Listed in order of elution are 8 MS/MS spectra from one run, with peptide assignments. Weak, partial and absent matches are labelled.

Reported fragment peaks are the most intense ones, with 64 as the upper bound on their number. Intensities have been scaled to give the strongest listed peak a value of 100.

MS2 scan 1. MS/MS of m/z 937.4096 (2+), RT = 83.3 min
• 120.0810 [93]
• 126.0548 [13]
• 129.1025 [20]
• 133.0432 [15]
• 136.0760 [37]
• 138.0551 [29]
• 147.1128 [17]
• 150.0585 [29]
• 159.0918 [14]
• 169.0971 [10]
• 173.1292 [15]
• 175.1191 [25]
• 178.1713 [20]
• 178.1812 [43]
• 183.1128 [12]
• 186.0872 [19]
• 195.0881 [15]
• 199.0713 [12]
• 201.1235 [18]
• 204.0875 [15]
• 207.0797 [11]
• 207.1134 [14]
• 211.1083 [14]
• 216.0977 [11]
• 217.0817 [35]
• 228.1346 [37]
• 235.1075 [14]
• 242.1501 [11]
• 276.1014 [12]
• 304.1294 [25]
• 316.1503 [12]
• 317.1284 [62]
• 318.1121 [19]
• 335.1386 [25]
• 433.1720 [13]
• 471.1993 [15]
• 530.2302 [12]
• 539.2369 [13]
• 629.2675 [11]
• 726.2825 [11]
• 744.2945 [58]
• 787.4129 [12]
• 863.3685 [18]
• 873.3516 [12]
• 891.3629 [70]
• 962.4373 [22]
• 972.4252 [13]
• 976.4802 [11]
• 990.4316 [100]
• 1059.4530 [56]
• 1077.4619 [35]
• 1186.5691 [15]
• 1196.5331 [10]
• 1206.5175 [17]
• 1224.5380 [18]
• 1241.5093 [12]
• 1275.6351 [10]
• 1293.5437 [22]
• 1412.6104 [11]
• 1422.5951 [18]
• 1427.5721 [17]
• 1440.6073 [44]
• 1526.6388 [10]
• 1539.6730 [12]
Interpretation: HGFETGDFVSFSEVQGM
Match probability: 99%
Assignments:
120.0810 → Imm-F
150.0585 → y(1)
186.0872 → int(QG)
195.0881 → b(2)
199.0713 → int(SE-H2O)
207.0797 → y(2)
207.1134 → int(SF-CO)
217.0817 → int(SE)
228.1346 → int(VQ)
235.1075 → int(SF)
316.1503 → int(SEV)
317.1284 → y(3)-H2O
318.1121 → y(3)-NH3
335.1386 → y(3)
471.1993 → b(4)
530.2302 → b(10)-H2O 2+
539.2369 → b(10) 2+
629.2675 → b(6)
726.2825 → b(7)-H2O
744.2945 → b(7)
863.3685 → a(8)
873.3516 → b(8)-H2O
891.3629 → b(8)
962.4373 → a(9)
972.4252 → b(9)-H2O
990.4316 → b(9)
1059.4530 → b(10)-H2O
1077.4619 → b(10)
1196.5331 → a(11)
1206.5175 → b(11)-H2O
1224.5380 → b(11)
1293.5437 → b(12)-H2O
1412.6104 → a(13)
1422.5951 → b(13)-H2O
1440.6073 → b(13)
1539.6730 → b(14)

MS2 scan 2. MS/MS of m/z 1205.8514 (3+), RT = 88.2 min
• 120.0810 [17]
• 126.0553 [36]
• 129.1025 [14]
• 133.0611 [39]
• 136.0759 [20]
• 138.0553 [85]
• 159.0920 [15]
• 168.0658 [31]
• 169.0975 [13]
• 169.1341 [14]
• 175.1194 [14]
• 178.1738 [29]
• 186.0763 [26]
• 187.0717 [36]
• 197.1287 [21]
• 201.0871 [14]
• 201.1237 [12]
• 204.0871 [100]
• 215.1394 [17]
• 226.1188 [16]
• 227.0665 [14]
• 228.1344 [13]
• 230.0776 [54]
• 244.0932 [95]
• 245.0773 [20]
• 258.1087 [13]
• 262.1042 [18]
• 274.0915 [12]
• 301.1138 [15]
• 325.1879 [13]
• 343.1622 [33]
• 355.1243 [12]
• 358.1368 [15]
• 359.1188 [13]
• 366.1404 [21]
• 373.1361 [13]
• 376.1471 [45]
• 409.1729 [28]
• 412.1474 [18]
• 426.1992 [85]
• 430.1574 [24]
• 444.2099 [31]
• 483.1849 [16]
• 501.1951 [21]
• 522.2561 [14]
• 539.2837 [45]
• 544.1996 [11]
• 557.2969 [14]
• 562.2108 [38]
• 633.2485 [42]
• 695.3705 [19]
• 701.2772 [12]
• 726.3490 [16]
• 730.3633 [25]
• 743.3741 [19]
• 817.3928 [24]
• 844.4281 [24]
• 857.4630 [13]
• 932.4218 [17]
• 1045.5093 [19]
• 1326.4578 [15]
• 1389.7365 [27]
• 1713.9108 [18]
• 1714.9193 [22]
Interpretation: EHFC[+57.0215]DYTEDELNEILN[+0.9840]GM[+15.9949]DEVLDSPEDLEK
Match probability: 35%
Not ruled out: EHFC[+57.0215]DYTEDELNEILNGM[+15.9949]DEVLDSPEDLEK isolated at M+1, 10%; EHFC[+57.0215]DYTEDELN[+0.9840]EILNGM[+15.9949]DEVLDSPEDLEK, 10%; none of these, 45%
The extra dalton could be deamidation or an isotope peak.
Assignments (top candidate):
120.0810 → Imm-F
129.1025 → y(1)-H2O
136.0759 → Imm-Y
730.3633 → y(6)
817.3928 → y(7)
932.4218 → y(8)
1045.5093 → y(9)
1326.4578 → b(10)

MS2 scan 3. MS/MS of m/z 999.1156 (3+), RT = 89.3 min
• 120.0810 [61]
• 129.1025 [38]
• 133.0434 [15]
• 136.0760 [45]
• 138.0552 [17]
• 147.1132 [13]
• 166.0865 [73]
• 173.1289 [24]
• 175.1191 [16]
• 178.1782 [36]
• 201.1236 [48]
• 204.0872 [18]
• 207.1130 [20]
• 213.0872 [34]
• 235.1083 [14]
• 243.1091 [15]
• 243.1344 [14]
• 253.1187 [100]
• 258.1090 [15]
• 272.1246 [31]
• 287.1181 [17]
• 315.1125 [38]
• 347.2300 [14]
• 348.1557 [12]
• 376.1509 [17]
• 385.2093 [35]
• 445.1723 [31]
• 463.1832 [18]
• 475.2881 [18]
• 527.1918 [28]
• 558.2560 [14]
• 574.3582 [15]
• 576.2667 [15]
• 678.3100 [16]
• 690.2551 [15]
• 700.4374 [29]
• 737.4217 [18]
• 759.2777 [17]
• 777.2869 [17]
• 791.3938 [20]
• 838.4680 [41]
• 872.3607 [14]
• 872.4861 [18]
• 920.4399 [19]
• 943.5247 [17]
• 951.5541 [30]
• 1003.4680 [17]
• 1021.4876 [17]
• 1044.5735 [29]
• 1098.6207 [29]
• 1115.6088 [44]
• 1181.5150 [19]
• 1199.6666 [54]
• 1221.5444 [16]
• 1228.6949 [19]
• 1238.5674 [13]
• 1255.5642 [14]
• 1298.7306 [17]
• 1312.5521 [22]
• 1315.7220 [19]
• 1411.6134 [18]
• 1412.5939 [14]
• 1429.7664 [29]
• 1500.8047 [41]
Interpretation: GFSKEELETC[+57.0215]MVNQSPGC[+57.0215]PDYSILSF
Match probability: 90%
Assignments:
120.0810 → Imm-F
133.0434 → Imm-C(cam)
136.0760 → Imm-Y
166.0865 → y(1)
235.1083 → y(2)-H2O
253.1187 → y(2)
315.1125 → int(PGC[+57.0215])
376.1509 → int(PDY)
463.1832 → int(PDYS)
527.1918 → int(PGC[+57.0215]PD)
576.2667 → int(PDYSI)
678.3100 → b(6)
690.2551 → int(PGC[+57.0215]PDY)
791.3938 → b(7)
920.4399 → b(8)
1003.4680 → b(9)-H2O
1021.4876 → b(9)
1181.5150 → b(10)
1255.5642 → y(11)
1312.5521 → b(11)
1411.6134 → b(12)

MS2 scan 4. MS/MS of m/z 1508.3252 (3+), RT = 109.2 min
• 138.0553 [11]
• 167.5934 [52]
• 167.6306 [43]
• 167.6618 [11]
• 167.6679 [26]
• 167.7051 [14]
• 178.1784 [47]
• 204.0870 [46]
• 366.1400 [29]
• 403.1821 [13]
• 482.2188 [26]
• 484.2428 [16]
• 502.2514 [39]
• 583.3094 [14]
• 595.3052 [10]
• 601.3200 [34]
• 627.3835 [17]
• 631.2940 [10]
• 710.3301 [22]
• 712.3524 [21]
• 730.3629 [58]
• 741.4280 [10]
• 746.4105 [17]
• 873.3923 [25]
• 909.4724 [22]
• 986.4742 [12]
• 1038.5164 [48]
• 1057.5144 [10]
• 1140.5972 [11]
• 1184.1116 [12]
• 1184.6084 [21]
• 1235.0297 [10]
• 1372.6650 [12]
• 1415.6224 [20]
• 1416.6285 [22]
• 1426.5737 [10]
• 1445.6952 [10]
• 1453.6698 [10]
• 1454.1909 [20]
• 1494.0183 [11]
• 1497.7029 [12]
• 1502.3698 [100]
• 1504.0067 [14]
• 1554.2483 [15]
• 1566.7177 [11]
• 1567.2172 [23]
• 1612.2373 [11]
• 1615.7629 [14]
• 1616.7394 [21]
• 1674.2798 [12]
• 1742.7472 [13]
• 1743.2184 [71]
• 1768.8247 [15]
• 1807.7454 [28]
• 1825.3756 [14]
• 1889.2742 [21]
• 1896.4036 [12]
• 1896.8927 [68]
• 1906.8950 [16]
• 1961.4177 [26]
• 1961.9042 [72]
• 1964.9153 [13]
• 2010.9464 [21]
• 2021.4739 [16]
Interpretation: FVAISDLYEPIDDGSESQVFC[+57.0215]SC[+57.0215]SYDATTHFETTC[+57.0215]N[+0.9840]DIK
Match probability: 15%
Not ruled out: FVAISDLYEPIDDGSESQ[+0.9840]VFC[+57.0215]SC[+57.0215]SYDATTHFETTC[+57.0215]NDIK, 10%; none of these, 75%
Same sequence; the site is what is uncertain.
Assignments (top candidate):
746.4105 → b(7)
909.4724 → b(8)
1038.5164 → b(9)
1743.2184 → y(30) 2+
1807.7454 → y(31) 2+
1889.2742 → y(32) 2+

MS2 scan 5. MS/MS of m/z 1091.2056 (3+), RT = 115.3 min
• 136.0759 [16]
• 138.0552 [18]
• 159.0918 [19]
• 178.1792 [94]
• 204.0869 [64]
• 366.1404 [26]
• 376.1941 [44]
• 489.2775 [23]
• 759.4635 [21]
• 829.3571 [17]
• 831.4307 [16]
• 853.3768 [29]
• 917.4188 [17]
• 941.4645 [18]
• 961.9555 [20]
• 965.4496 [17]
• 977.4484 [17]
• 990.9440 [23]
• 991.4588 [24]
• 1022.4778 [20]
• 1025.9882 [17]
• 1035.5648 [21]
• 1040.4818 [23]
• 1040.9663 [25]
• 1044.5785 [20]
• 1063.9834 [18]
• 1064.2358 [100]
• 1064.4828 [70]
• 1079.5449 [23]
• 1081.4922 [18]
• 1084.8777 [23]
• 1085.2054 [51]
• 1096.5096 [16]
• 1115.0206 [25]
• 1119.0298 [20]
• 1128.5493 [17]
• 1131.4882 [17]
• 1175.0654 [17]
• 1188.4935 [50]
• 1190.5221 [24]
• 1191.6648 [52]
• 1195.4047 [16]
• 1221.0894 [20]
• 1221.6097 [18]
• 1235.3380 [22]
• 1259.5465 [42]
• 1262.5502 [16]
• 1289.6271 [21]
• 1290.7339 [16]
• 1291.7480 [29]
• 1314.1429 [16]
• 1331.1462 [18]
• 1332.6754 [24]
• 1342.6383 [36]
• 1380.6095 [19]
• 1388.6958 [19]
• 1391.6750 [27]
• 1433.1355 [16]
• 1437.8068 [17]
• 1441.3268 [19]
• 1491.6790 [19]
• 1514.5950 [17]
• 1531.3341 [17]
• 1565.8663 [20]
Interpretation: LNDHFPLVVWQTGSGTQ[+0.9840]TNMNVNEVISNR
Match probability: 30%
Not ruled out: LNDHFPLVVWQ[+0.9840]TGSGTQTNMNVNEVISNR, 15%; EVYSHVTC[+57.0215]ATDTNNIQFVFDAVTDVIIAK isolated at M+1, 10%; LNDHFPLVVWQTGSGTQTN[+0.9840]MNVNEVISNR, 5%; none of these, 40%
Assignments (top candidate):
159.0918 → Imm-W
376.1941 → y(3)
489.2775 → y(4)
831.4307 → y(7)
941.4645 → b(17) 2+
961.9555 → y(18) 2+
1025.9882 → y(19) 2+
1035.5648 → b(9)
1040.4818 → b(19)-NH3 2+
1085.2054 → precursor-H2O 3+
1119.0298 → y(20) 2+
1221.0894 → b(22) 2+
1289.6271 → y(11)
1314.1429 → y(24)-H2O 2+
1332.6754 → b(11)-NH3
1342.6383 → b(24) 2+

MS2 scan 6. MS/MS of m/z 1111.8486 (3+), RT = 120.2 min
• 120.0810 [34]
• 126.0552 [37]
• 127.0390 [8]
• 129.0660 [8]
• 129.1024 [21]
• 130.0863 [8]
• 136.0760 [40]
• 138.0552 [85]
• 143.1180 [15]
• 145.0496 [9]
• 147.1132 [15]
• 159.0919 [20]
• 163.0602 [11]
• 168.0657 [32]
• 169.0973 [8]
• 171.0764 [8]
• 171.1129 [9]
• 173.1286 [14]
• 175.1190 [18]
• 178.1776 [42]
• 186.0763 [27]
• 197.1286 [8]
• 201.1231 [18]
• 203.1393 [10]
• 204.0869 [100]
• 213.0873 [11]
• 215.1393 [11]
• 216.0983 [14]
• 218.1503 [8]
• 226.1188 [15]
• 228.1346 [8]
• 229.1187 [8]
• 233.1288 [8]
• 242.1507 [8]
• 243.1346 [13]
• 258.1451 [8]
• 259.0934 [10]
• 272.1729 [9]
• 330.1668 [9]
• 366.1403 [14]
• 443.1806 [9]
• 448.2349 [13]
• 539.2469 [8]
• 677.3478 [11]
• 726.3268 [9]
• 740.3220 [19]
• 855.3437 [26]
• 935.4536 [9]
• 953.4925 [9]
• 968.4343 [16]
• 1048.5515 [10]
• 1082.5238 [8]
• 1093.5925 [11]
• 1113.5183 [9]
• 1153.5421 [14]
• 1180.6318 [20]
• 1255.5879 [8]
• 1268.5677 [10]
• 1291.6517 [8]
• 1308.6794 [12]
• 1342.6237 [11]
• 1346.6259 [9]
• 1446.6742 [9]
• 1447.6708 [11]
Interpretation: LAYSSAM[+15.9949]LSSAESSLDFSQSSSLLN[+0.9840]GGSGGDYK
Match probability: 60%
Not ruled out: none of these, 40%
Assignments:
120.0810 → Imm-F
129.1024 → y(1)-H2O
130.0863 → y(1)-NH3
136.0760 → Imm-Y
147.1132 → y(1)
539.2469 → y(5)
740.3220 → b(7)
855.3437 → y(9)
968.4343 → y(10)
1255.5879 → y(13)
1342.6237 → y(14)

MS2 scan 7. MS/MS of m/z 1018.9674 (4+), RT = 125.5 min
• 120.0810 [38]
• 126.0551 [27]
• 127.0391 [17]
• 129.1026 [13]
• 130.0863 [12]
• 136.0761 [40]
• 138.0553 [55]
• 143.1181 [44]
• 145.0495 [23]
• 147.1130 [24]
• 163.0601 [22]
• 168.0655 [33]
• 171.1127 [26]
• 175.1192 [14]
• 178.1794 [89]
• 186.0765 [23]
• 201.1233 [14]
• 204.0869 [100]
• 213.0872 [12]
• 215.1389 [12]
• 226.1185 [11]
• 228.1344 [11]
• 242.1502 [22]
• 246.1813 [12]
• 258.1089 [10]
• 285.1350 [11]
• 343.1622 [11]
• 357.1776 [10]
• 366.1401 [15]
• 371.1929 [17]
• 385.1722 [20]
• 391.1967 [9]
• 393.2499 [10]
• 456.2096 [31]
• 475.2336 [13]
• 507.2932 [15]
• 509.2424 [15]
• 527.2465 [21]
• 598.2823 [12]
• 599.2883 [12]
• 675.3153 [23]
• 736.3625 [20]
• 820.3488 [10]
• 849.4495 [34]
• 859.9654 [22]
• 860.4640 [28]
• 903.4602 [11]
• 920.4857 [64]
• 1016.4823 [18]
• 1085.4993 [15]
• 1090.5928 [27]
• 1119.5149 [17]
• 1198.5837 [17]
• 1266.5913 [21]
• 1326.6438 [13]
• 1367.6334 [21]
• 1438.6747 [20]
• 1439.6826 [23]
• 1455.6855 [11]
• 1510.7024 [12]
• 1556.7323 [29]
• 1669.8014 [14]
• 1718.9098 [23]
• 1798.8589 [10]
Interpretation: ILGYT[+79.9663]EDQVVSC[+57.0215]DFNSNSHSSTFDAGAGIALNDNFVK
Match probability: 15%
Not ruled out: ILGYTEDQVVS[+79.9663]C[+57.0215]DFNSNSHSSTFDAGAGIALNDNFVK, 15%; ILGYTEDQVVSC[+57.0215]DFNS[+79.9663]NSHSSTFDAGAGIALNDNFVK, 5%; ILGY[+79.9663]TEDQVVSC[+57.0215]DFNSNSHSSTFDAGAGIALNDNFVK, 5%; none of these, 60%
Same sequence; the site is what is uncertain.
Assignments (top candidate):
120.0810 → Imm-F
129.1026 → y(1)-H2O
130.0863 → y(1)-NH3
136.0761 → Imm-Y
147.1130 → y(1)
242.1502 → int(AGI)
246.1813 → y(2)
343.1622 → int(DQV)
393.2499 → y(3)
507.2932 → y(4)
736.3625 → y(6)
849.4495 → y(7)
903.4602 → y(8)-NH3
920.4857 → y(8)
1090.5928 → y(10)

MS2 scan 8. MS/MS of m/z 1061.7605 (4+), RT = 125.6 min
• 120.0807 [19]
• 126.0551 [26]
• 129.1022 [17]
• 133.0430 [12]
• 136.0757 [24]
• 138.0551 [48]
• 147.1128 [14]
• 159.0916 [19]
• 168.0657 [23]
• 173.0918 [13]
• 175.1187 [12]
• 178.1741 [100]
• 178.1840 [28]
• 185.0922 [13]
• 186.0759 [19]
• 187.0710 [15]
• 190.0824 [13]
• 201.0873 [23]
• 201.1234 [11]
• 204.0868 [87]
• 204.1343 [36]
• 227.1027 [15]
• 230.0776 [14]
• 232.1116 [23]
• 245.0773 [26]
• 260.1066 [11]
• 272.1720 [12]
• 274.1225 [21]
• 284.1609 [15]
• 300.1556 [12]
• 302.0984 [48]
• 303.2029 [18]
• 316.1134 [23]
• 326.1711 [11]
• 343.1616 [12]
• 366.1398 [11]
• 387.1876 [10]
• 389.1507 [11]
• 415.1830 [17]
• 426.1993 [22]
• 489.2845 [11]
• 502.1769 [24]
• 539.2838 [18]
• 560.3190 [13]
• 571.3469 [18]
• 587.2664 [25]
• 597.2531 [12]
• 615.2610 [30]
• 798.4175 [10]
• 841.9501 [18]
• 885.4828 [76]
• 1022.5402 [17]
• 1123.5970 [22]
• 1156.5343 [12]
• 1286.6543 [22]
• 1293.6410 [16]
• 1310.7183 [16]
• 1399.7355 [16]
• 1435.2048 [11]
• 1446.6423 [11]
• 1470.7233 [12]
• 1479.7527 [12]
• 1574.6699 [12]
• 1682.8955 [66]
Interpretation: AEDEGIIC[+57.0215]VEGMAGGAVHIDYN[+0.9840]C[+57.0215]VPSVIYTHPEVAWVGK
Match probability: 50%
Not ruled out: AEDEGIIC[+57.0215]VEGMAGGAVHIDYNC[+57.0215]VPSVIYTHPEVAWVGK isolated at M+1, 25%; none of these, 25%
The extra dalton could be deamidation or an isotope peak.
Assignments (top candidate):
129.1022 → y(1)-H2O
133.0430 → Imm-C(cam)
136.0757 → Imm-Y
147.1128 → y(1)
159.0916 → Imm-W
173.0918 → a(2)
201.0873 → b(2)
204.1343 → y(2)
260.1066 → int(GMA)
284.1609 → int(VPS)
300.1556 → int(EGI)
302.0984 → int(DEG)
303.2029 → y(3)
316.1134 → b(3)
326.1711 → int(PEV)
389.1507 → int(C[+57.0215]VE)
415.1830 → int(DEGI)
489.2845 → y(4)
502.1769 → b(5)
560.3190 → y(5)
587.2664 → a(6)
597.2531 → b(6)-H2O
615.2610 → b(6)
841.9501 → y(15) 2+
885.4828 → y(8)
1022.5402 → y(9)
1123.5970 → y(10)
1286.6543 → y(11)
1399.7355 → y(12)
1435.2048 → y(26) 2+
1470.7233 → y(27) 2+
1682.8955 → y(15)

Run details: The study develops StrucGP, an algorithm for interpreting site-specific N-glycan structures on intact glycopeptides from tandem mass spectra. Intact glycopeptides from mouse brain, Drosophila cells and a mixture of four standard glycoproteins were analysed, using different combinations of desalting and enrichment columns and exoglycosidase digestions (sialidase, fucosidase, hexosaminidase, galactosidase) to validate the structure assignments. Experimental condition: organism: Mus musculus; material: brain; treatment: untreated; extract: MAX glycopeptide enrichment. Cleaved with trypsin. Tandem mass spectra were obtained on Orbitrap Fusion Lumos by means of HCD fragmentation.